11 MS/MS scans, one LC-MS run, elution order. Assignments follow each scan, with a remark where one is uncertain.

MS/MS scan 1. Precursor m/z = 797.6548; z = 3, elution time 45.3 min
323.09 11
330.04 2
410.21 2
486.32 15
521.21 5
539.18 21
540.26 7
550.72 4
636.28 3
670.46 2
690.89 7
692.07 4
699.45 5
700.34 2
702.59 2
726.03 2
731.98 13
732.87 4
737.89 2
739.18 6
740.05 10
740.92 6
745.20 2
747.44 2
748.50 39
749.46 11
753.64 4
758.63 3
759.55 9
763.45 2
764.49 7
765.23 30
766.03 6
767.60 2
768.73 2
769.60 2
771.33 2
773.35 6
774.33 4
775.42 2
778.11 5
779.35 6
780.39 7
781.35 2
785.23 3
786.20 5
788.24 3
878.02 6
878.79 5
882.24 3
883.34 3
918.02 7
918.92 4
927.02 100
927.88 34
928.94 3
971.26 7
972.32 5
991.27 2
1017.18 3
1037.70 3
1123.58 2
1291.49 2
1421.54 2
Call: ESPPQPPADDGAEEPGSETS[+79.9663]DAK, probability 0.40 or ESPPQPPADDGAEEPGS[+79.9663]ETSDAK, probability 0.30 or ESPPQPPADDGAEEPGSET[+79.9663]SDAK, probability 0.20
Annotated peaks (top candidate):
  971.26 y9
  486.32 y9^2+
  927.02 y18^2+
  539.18 b5
  636.28 b6 +P
  1291.49 b13
  759.55 b15^2+ +EP
  878.02 y18-98^2+
  521.21 b5-18
  765.23 p-98^3+
  540.26 b5 iso1
  972.32 y9 iso1

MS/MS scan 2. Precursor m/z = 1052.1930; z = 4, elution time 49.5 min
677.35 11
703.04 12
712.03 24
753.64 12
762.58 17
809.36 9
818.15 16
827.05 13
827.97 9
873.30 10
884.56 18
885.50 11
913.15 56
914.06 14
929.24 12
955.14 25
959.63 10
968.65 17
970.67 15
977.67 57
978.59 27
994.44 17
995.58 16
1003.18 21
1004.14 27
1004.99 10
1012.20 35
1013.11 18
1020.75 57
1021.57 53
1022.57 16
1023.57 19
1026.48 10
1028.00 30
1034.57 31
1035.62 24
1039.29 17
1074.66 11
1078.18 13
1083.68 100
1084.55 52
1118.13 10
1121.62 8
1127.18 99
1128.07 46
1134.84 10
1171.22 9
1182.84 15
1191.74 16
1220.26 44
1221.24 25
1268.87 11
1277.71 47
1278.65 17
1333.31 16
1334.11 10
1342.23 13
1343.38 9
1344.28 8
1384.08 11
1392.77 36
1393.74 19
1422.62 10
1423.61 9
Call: HQPGQESTQQSDVTEDGESPEDPSGTEGQLS[+79.9663]EEEKPEK, probability 0.55 or HQPGQESTQQSDVTEDGESPEDPS[+79.9663]GTEGQLSEEEKPEK, probability 0.25 or HQPGQESTQQSDVTEDGESPEDPSGT[+79.9663]EGQLSEEEKPEK, probability 0.10
Annotated peaks (top candidate):
  1083.68 y19^2+
  1127.18 y20^2+ +S
  1220.26 y22^2+ +GE
  1277.71 y23^2+ +D
  1342.23 y24^2+ +E
  1392.77 y25^2+ +T
  677.35 b6
  1121.62 b10
  1422.62 b13 +SDV
  712.03 b13^2+
  762.58 b14^2+ +T
  827.05 b15^2+ +E
  884.56 b16^2+ +D
  977.67 b18^2+ +GE
  1020.75 b19^2+ +S
  1034.57 y19-98^2+
  1078.18 y20-98^2+
  913.15 b17^2+ or y16^2+
  1191.74 y21^2+ or b22^2+
  1028.00 p-98^4+
  1423.61 b13 iso1

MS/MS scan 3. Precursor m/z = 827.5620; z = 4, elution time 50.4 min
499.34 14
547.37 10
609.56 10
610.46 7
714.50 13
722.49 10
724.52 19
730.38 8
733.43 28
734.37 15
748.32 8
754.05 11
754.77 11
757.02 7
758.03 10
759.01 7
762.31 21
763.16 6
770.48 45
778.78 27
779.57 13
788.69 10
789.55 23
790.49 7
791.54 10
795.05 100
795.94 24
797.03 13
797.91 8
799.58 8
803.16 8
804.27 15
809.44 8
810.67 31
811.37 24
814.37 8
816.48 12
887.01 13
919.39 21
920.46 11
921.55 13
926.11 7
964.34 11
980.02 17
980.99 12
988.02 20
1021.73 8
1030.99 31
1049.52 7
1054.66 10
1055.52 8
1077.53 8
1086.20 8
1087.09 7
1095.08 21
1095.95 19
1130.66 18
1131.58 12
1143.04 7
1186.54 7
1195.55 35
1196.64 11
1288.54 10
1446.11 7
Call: EGSS[+79.9663]EKDEGEQEEEEGETEAEGEGEEAEAK, probability 0.45 or EGS[+79.9663]SEKDEGEQEEEEGETEAEGEGEEAEAK, probability 0.40
Annotated peaks (top candidate):
  547.37 y5
  733.43 y7 +GE
  919.39 y9 +GE
  758.03 b13^2+
  887.01 b15^2+ +EE
  980.02 b17^2+ +GE
  1095.08 b19^2+ +TE
  1130.66 b20^2+ +A
  803.16 p-98^4+
  734.37 y7 iso1
  920.46 y9 iso1

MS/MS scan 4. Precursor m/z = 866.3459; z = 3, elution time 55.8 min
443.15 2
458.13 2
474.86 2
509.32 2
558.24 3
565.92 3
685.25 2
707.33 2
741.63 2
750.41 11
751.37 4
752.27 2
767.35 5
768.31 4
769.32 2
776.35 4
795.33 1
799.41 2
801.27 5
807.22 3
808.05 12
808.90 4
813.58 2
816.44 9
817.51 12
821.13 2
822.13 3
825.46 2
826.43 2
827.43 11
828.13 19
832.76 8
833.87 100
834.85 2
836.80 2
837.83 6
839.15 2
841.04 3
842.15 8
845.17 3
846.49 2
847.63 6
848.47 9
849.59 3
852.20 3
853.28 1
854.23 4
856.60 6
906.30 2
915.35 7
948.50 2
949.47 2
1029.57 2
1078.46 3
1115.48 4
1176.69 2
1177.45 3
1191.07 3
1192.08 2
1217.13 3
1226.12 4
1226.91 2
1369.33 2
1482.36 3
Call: S[+79.9663]NSQC[+57.0215]DSHDEEIS[+79.9663]PTPPNPVVK, probability 0.40 or SNS[+79.9663]QC[+57.0215]DSHDEEIS[+79.9663]PTPPNPVVK, probability 0.40 or SNSQC[+57.0215]DS[+79.9663]HDEEIS[+79.9663]PTPPNPVVK, probability 0.10
Annotated peaks (top candidate):
  750.41 y7
  948.50 y9 +PT
  474.86 y9^2+
  1115.48 y10 +S[+79.9663]
  558.24 y10^2+
  801.27 y14^2+
  1369.33 b11
  685.25 b11^2+
  1482.36 b12 +I
  1226.12 b21^2+
  565.92 y11-98^2+
  821.13 y15-98^2+
  842.15 b7-17
  776.35 b13-98^2+
  816.44 b13-18^2+
  915.35 b15-18^2+
  1177.45 b21-98^2+
  833.87 p-98^3+
  751.37 y7 iso1
  949.47 y9 iso1

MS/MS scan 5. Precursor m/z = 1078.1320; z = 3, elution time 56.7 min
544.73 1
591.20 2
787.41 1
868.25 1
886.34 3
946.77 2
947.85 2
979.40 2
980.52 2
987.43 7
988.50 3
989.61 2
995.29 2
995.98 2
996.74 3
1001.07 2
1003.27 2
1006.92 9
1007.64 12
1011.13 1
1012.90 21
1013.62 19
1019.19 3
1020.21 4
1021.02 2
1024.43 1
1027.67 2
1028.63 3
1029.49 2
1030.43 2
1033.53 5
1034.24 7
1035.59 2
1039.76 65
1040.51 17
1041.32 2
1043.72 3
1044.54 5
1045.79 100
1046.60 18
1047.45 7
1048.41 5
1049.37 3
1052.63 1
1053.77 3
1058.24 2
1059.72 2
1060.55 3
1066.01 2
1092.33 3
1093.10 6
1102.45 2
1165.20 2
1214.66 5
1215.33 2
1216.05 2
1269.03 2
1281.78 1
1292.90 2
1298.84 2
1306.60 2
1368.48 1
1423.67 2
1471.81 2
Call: unknown

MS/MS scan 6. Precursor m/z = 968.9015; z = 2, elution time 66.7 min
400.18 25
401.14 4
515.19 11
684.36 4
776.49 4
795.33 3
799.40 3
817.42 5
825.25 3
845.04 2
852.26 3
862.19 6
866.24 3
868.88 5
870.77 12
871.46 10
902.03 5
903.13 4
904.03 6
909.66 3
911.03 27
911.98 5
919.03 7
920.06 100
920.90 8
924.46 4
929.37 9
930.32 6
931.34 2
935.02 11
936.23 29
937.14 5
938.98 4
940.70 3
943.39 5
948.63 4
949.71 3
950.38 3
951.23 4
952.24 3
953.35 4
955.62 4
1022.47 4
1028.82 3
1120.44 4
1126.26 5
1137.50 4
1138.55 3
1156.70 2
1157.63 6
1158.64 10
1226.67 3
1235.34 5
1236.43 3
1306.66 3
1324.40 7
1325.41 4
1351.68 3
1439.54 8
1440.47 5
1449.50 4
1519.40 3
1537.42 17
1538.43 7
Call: SSLAETLDS[+79.9663]TGS[+79.9663]LDPQR, probability 0.80 or SSLAETLDST[+79.9663]GS[+79.9663]LDPQR, probability 0.15
Annotated peaks (top candidate):
  400.18 y3 +PQR
  515.19 y4 +D
  795.33 y6 +S[+79.9663]L
  852.26 y7 +G
  953.35 y8 +T
  1120.44 y9 +S[+79.9663]
  1235.34 y10 +D
  1449.50 y12 +TL
  825.25 y14^2+ +AE
  817.42 b8
  1537.42 b14
  936.23 y8-17
  1022.47 y9-98
  1137.50 y10-98
  1351.68 y12-98
  684.36 b7-18
  799.40 b8-18
  1324.40 b13-98
  1439.54 b14-98
  920.06 p-98^2+
  401.14 y3 iso1
  937.14 y8-17 iso1
  1138.55 y10-98 iso1
  1236.43 y10 iso1
  1325.41 b13-98 iso1
  1440.47 b14-98 iso1
  1538.43 b14 iso1

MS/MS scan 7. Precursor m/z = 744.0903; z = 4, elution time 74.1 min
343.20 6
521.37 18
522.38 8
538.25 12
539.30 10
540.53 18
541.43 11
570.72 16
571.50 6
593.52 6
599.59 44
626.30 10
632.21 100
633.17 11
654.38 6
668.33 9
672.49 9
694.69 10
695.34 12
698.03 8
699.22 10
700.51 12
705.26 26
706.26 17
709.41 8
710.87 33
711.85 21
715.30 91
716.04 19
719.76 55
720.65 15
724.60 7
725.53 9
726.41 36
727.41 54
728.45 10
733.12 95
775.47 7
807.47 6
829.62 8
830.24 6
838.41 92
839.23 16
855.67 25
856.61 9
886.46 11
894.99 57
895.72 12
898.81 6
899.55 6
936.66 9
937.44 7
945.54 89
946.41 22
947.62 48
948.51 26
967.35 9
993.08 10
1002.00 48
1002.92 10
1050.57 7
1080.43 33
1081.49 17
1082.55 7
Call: EVHDELEDLPS[+79.9663]PPPPLSPPPTTS[+79.9663]PHK, probability 0.55 or EVHDELEDLPS[+79.9663]PPPPLSPPPTT[+79.9663]SPHK, probability 0.05 or EVHDELEDLPS[+79.9663]PPPPLSPPPT[+79.9663]TSPHK, probability 0.05
Annotated peaks (top candidate):
  521.37 y9^2+
  947.62 y17^2+
  967.35 b8
  1080.43 b9 +L
  830.24 y7-17
  705.26 b6-18
  672.49 b12-98^2+
  695.34 a6
  599.59 y16^3+ or y17-98^3+
  632.21 y17^3+ or y5-17
  719.76 p-98^4+
  1081.49 b9 iso1

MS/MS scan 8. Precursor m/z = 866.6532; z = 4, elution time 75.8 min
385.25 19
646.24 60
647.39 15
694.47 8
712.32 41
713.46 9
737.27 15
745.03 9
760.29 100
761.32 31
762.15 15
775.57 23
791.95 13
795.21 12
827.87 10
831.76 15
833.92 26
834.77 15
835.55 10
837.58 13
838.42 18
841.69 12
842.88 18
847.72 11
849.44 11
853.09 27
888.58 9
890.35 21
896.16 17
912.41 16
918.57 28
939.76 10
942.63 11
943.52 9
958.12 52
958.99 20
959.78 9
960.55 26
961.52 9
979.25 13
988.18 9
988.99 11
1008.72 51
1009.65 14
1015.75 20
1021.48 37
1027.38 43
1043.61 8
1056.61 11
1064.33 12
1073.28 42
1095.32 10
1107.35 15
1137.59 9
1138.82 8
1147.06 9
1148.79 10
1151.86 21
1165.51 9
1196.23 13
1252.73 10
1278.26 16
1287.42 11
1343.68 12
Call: AELAPETTET[+79.9663]PVETPETVQATDLSLNPEEGSK, probability 0.55 or AELAPETTETPVET[+79.9663]PETVQATDLSLNPEEGSK, probability 0.25 or AELAPETT[+79.9663]ETPVETPETVQATDLSLNPEEGSK, probability 0.05
Annotated peaks (top candidate):
  646.24 y6
  760.29 y7 +N
  960.55 y9 +SL
  745.03 y14^2+
  958.12 y18^2+
  1008.72 y19^2+ +T
  385.25 b4
  712.32 b7 +PET
  888.58 b16^2+
  1196.23 b22^2+
  1043.61 b19-18^2+
  1147.06 b22-98^2+
  1073.28 y20^2+ or y10
  1252.73 b23^2+ or y23-18^2+
  1343.68 y13-17 or b25-18^2+
  647.39 y6 iso1
  713.46 b7 iso1
  761.32 y7 iso1
  961.52 y9 iso1

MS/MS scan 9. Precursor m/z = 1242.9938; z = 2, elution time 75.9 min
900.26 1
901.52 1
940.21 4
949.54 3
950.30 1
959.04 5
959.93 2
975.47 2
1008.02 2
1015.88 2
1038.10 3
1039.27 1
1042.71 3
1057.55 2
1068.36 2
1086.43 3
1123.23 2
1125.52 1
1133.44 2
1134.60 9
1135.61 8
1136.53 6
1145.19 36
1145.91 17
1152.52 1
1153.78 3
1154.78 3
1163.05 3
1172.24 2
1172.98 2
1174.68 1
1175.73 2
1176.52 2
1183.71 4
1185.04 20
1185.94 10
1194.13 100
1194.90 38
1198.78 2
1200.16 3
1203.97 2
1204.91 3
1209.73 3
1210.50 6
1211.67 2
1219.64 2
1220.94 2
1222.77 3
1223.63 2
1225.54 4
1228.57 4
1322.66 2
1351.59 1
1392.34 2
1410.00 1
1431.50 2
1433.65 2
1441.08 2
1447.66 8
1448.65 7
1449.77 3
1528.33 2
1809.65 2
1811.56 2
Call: SWVYSPLHYSARPAS[+79.9663]DGES[+79.9663]DT, probability 0.85
Precursor error: +2.3 ppm
Explained intensity: 35%
Annotated peaks:
  1038.10 y9
  1447.66 b12
  940.21 y9-98
  1008.02 y18-98^2+
  1134.60 b20-98^2+
  1194.13 p-98^2+
  1039.27 y9 iso1
  1448.65 b12 iso1

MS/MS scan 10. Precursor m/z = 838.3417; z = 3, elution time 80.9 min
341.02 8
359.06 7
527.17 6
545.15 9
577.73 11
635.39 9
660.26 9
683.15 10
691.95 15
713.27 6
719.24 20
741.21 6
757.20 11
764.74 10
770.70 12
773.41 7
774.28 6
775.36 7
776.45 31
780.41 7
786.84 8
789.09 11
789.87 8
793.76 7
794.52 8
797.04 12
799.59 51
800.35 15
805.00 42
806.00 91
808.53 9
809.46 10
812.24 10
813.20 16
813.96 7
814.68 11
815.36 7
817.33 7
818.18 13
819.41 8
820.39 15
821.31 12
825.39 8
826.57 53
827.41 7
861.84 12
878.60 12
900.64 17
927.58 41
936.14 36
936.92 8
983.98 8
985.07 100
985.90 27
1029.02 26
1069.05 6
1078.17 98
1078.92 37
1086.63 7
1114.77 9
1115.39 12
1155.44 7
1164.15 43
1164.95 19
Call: ADGDWDDQEVLDYFS[+79.9663]DKESAK, probability 0.80 or ADGDWDDQEVLDYFSDKES[+79.9663]AK, probability 0.15
Annotated peaks (top candidate):
  577.73 y9^2+
  635.39 y10^2+ +D
  691.95 y11^2+ +L
  741.21 y12^2+ +V
  985.07 y16^2+
  1078.17 y17^2+ +W
  719.24 y17^3+
  1164.15 y19^2+ +GD
  776.45 y19^3+
  359.06 b4
  545.15 b5 +W
  660.26 b6 +D
  775.36 b7 +D
  797.04 y13-18^2+
  878.60 y15-98^2+
  936.14 y16-98^2+
  1029.02 y17-98^2+
  1069.05 y17-18^2+
  1086.63 y18-98^2+
  341.02 b4-18
  527.17 b5-18
  826.57 b14-18^2+
  757.20 b7-18 or y13-98^2+
  927.58 y15^2+ or b16-98^2+

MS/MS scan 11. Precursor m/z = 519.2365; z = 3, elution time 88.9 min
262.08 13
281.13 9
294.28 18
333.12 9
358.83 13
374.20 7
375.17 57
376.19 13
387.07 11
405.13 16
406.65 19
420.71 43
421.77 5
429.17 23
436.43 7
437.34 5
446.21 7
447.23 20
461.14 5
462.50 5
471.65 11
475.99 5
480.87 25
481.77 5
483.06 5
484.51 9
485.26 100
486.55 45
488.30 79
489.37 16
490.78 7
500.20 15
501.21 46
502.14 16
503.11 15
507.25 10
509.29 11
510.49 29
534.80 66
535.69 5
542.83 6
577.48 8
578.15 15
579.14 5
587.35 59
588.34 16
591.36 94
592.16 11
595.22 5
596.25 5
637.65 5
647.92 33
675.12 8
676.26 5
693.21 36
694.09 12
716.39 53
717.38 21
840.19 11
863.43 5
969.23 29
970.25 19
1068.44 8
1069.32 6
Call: DS[+79.9663]PESPFEVIIDK, probability 0.85 or DSPES[+79.9663]PFEVIIDK, probability 0.15
Precursor error: +1.4 ppm
Explained intensity: 71%
Annotated peaks (top candidate):
  262.08 y2 +DK
  375.17 y3 +I
  488.30 y4 +I
  587.35 y5 +V
  294.28 y5^2+
  716.39 y6 +E
  358.83 y6^2+
  863.43 y7 +F
  480.87 y8^2+ +P
  596.25 b5
  693.21 b6 +P
  840.19 b7 +F
  420.71 b7^2+
  969.23 b8 +E
  485.26 b8^2+
  1068.44 b9 +V
  534.80 b9^2+
  591.36 b10^2+ +I
  647.92 b11^2+ +I
  578.15 b5-18
  595.22 b6-98
  436.43 b8-98^2+
  486.55 p-98^3+
  376.19 y3 iso1
  489.37 y4 iso1
  579.14 b5-18 iso1
  588.34 y5 iso1
  694.09 b6 iso1
  717.38 y6 iso1
  970.25 b8 iso1
  1069.32 b9 iso1

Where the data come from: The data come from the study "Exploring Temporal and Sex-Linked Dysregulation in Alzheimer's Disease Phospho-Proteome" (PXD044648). Derived from Mus musculus. Sample conditions: material: hippocampus; time: 9 months of age; extract: TiO2-enriched phosphopeptides. Proteins were proteolysed with trypsin. Instrument used: LTQ Orbitrap Elite. Fragmentation used: CID. Fragment m/z values are accurate only to about 0.5.